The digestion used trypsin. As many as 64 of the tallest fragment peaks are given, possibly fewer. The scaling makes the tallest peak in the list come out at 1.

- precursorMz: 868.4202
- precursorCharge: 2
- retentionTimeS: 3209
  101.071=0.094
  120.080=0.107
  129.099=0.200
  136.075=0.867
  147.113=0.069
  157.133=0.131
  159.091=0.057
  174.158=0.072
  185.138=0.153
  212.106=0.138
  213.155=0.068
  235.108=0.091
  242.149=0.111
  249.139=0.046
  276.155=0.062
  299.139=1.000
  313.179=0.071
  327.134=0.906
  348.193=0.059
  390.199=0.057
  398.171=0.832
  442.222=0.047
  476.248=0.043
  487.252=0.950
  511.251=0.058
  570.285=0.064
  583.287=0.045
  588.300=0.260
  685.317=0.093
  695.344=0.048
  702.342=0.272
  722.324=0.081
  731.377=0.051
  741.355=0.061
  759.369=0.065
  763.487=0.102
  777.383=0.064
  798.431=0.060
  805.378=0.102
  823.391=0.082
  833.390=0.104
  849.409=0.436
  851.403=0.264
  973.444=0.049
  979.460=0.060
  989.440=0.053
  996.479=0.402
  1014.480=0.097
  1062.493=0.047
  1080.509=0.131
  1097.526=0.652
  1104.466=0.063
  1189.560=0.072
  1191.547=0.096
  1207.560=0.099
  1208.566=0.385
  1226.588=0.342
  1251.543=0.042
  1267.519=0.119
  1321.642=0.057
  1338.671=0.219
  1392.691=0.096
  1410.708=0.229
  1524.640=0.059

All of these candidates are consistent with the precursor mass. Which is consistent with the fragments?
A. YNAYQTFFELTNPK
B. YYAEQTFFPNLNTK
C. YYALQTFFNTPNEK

Answer: C, YYALQTFFNTPNEK.

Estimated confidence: almost certain
Fragment ions: imm Q = 101.071 | imm F = 120.080 | imm Y = 136.075 | y1 = 147.113 | int YA = 235.108 | int LQ = 242.149 | y2 = 276.155 | a2 = 299.139 | b2 = 327.134 | int YAL = 348.193 | y3 = 390.199 | b3 = 398.171 | int YALQ = 476.248 | y4 = 487.252 | b4 = 511.251 | y5-18 = 570.285 | y5 = 588.300 | y6-17 = 685.317 | y6 = 702.342 | y7 = 849.409 | y8-17 = 979.460 | y8 = 996.479 | y9-17 = 1080.509 | y9 = 1097.526 | y10-17 = 1208.566 | y11-17 = 1321.642 | y11 = 1338.671 | y12-17 = 1392.691